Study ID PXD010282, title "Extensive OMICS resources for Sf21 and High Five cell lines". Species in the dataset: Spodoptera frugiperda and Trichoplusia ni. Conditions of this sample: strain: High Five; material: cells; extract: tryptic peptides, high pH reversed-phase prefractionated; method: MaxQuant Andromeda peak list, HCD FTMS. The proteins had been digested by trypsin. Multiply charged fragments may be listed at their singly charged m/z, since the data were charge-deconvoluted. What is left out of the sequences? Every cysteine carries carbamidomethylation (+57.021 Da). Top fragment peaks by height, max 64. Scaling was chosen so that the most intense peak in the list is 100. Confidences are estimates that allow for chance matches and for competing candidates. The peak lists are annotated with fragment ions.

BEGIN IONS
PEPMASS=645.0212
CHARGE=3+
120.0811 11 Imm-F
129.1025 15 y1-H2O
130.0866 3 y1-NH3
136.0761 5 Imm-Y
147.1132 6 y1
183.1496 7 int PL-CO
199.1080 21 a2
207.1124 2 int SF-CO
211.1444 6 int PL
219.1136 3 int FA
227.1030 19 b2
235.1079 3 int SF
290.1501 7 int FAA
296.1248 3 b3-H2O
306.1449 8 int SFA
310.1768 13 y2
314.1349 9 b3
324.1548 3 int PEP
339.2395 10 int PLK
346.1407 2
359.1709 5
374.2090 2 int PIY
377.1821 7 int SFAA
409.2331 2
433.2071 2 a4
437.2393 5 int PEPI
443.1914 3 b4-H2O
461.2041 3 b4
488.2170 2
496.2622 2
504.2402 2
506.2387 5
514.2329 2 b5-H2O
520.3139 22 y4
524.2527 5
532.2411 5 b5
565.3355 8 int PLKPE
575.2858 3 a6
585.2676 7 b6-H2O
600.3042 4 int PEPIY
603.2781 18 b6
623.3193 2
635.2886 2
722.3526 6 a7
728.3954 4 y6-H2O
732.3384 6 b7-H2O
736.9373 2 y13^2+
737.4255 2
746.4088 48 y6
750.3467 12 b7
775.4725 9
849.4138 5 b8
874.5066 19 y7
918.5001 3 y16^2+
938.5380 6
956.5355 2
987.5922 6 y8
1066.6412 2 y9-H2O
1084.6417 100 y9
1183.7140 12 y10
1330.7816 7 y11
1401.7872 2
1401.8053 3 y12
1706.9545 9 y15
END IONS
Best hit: PESFAAFVPLKPEPIYK [almost certain, 99%]
Modifications: none; Elemental formula: C95H141N19O24; Monoisotopic mass: 1932.0397 Da; Share of listed intensity explained: 91%; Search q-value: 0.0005; Neutral mass: 1932.042 Da; Cleavage: one end was not made by the enzyme; Order not shown by the fragments: P12-E13, P14-I15